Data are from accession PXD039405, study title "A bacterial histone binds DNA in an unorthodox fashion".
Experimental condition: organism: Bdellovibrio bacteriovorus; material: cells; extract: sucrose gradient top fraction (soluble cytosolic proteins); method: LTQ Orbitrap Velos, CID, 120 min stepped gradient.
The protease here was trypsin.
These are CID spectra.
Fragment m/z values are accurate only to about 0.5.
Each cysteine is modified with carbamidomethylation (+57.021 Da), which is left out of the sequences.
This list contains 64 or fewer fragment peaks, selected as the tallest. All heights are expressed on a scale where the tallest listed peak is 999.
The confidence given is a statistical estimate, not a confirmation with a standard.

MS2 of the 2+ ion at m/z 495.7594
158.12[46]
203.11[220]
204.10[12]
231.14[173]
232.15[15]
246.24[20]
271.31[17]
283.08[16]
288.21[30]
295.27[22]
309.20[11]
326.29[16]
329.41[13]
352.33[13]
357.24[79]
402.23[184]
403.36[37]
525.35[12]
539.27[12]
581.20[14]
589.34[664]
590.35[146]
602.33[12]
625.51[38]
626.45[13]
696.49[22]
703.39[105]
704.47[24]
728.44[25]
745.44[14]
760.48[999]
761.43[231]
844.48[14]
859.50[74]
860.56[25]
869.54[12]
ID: MVGNPVM[Oxidation]VK
Posterior probability: 99%
Modified residues: oxidation on M7 | Share of listed intensity explained: 89% | Cleavages seen: 6 of 8 | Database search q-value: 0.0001 | Protein match: FecR protein domain-containing protein (B9G79_06095, A0A1Z3N6U7) | Taxon: Bdellovibrio bacteriovorus | Precursor neutral mass: 989.504 Da | Order not fixed by the main ion series: P5-M7
Identified fragments:
- 760.48: y7
- 589.34: y5
- 761.43: y7 M+1
- 203.11: a2
- 402.23: b4
- 231.14: b2
- 590.35: y5 M+1
- 703.39: y6
- 859.50: y8
- 403.36: b4 M+1
- 288.21: b3
- 728.44: b7-NH3
- 860.56: y8 M+1
- 704.47: y6 M+1
- 295.27: y5++
- 246.24: y2
- 844.48: b8